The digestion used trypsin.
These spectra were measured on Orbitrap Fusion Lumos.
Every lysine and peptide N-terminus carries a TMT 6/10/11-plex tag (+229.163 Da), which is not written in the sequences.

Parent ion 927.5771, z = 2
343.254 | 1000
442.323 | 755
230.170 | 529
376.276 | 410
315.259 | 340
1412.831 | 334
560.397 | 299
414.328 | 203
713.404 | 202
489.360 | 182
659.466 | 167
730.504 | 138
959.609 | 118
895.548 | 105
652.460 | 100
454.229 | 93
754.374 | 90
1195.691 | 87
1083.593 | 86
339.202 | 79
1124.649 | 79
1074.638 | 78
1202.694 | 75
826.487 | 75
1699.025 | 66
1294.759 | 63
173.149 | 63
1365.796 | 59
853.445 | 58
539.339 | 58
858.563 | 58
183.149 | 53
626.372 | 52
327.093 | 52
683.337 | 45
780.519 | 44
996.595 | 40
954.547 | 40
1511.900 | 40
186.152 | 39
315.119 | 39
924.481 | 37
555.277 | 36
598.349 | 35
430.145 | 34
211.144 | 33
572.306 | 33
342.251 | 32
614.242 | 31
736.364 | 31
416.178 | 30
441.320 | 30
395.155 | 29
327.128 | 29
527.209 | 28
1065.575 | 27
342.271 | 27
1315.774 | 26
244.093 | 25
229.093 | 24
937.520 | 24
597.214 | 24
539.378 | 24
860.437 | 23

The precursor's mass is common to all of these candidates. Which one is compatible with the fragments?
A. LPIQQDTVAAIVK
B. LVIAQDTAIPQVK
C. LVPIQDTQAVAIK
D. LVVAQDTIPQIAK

LVPIQDTQAVAIK, labeled C. b and y ions with a match: 7 for A, 5 for B, 23 for C and 7 for D.

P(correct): 99%
Peak annotations:
b1 343.254
b2 442.323
intact tag 230.170
y1 376.276
a1 315.259
y11 1412.831
y3 560.397
a2 414.328
y2 489.360
y4 659.466
y5 730.504
y7 959.609
b6 895.548
b4 652.460
internal PIQD 454.229
b9 1195.691
internal PIQ 339.202
b8 1124.649
y8 1074.638
y9 1202.694
b10 1294.759
b11 1365.796
y6 858.563
internal PI-CO 183.149
internal PIQDTQ 683.337
b5 780.519
b7 996.595
y12 1511.900
internal PIQDT 555.277
internal PI 211.144
internal DTQA 416.178
y10 1315.774
internal QD 244.093
b3 539.378